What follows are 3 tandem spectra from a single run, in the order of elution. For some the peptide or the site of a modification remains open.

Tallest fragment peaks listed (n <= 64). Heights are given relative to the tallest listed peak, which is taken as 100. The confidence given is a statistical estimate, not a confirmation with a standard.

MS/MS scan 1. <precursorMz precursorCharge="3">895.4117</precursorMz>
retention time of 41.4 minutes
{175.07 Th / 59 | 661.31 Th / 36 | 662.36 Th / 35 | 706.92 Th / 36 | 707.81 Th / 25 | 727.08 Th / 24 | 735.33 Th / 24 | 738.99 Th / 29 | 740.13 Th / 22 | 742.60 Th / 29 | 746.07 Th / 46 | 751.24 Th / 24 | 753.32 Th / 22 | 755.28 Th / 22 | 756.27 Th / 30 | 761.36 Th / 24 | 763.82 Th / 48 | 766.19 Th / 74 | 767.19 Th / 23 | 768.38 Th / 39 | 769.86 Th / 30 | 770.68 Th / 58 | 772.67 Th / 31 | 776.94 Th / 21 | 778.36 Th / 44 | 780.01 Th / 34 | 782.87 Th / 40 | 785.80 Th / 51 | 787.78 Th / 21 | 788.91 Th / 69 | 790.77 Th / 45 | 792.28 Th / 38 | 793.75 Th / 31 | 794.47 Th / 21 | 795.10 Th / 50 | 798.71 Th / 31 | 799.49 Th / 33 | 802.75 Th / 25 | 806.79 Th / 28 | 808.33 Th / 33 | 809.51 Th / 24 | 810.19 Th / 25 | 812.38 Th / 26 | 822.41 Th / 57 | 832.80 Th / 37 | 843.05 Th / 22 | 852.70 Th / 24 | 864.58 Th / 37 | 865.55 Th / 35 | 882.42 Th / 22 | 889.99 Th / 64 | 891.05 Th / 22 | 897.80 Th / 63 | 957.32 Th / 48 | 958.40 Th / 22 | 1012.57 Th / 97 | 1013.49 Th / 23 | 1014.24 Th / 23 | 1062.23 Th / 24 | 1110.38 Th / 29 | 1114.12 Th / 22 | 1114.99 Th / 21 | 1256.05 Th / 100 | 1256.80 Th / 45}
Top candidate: [+42.0106]-MESRDPAQPMSPGEATQSGARPADR
Est. probability: 85%
Chemical formula: C107H174N36O41S2 | Explained intensity: 23% | Order not shown by the fragments: M1-D5, P6-S11, P12-E14, A15-R21, P22-D24
Fragment annotation: 175.07: y1; 661.31: b5; 706.92: y14++; 778.36: b14++; 806.79: y16-H2O++; 812.38: y8-NH3 or b7-NH3; 864.58: y17++ or b16++; 957.32: y9 or b8; 1012.57: y20++; 1114.12: b21++; 1256.05: y24++ or b24++

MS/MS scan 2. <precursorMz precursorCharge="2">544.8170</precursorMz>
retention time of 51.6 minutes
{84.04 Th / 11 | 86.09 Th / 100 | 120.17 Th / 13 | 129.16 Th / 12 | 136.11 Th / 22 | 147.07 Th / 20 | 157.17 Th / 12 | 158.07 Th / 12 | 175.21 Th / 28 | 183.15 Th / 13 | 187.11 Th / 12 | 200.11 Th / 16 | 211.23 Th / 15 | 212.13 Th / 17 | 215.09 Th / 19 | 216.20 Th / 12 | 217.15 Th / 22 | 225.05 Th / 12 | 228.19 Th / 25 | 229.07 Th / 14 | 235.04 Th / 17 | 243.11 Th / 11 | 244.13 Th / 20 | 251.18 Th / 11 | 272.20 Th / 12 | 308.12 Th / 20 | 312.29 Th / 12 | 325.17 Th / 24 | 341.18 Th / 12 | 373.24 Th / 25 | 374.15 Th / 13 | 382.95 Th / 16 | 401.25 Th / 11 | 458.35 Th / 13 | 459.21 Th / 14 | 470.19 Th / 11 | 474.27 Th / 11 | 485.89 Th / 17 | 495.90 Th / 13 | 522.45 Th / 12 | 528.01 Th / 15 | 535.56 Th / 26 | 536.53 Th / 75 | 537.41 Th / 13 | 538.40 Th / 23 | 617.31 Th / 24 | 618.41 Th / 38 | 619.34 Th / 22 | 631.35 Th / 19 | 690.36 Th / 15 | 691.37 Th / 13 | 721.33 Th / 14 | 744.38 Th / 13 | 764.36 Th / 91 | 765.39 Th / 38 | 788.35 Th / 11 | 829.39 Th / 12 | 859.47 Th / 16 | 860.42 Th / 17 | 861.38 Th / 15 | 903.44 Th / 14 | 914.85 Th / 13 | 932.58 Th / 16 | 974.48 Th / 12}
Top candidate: unassigned

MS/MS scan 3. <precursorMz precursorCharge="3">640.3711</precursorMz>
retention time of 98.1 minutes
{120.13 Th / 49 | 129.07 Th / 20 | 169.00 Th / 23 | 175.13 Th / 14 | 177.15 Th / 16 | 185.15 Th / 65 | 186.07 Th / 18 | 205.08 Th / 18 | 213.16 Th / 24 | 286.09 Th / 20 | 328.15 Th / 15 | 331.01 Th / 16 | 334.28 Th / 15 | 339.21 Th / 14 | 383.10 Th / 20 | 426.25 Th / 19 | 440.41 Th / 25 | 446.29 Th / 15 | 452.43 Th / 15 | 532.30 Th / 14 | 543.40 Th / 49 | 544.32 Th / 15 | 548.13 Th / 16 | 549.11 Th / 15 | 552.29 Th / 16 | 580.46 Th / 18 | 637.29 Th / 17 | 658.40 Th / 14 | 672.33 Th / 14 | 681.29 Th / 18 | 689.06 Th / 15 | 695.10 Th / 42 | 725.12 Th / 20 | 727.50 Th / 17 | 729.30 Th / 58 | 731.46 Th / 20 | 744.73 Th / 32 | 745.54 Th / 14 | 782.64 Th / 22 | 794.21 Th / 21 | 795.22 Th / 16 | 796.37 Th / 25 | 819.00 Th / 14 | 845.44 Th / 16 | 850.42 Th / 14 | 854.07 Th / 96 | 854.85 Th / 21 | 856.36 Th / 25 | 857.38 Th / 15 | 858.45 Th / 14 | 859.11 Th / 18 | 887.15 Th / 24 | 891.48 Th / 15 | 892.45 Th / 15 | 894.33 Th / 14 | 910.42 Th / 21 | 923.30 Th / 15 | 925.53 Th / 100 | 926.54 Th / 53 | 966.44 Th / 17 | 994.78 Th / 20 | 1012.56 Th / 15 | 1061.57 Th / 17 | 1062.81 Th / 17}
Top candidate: VLDSGAPIKIPVGPETLGR
Est. probability: 98%
Chemical formula: C86H147N23O26 | Explained intensity: 40% | Order not shown by the fragments: S4-A6, P7-I10, P11-V12, P14-E15, T16-G18
Fragment annotation: 175.13: y1; 185.15: a2; 213.16: b2; 328.15: b3; 446.29: y4; 543.40: b6; 544.32: b6 M+1; 672.33: y6; 689.06: y13++; 729.30: y7; 796.37: y16++; 854.07: y17++; 910.42: y18++; 925.53: y9; 926.54: y9 M+1; 994.78: b10

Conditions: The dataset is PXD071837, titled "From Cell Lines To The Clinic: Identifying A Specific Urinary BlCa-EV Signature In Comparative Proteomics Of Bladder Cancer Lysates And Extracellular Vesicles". Organism: Homo sapiens. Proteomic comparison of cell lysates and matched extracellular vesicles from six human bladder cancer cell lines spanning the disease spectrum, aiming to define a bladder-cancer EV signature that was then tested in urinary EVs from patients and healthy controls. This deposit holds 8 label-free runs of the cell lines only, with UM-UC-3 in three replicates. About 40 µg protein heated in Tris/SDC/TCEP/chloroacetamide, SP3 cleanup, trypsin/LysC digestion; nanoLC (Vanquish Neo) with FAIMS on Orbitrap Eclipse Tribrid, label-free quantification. Digestion enzyme: trypsin. Recorded with HCD fragmentation (instrument: Orbitrap Eclipse). Fragment tolerance: 0.5 m/z.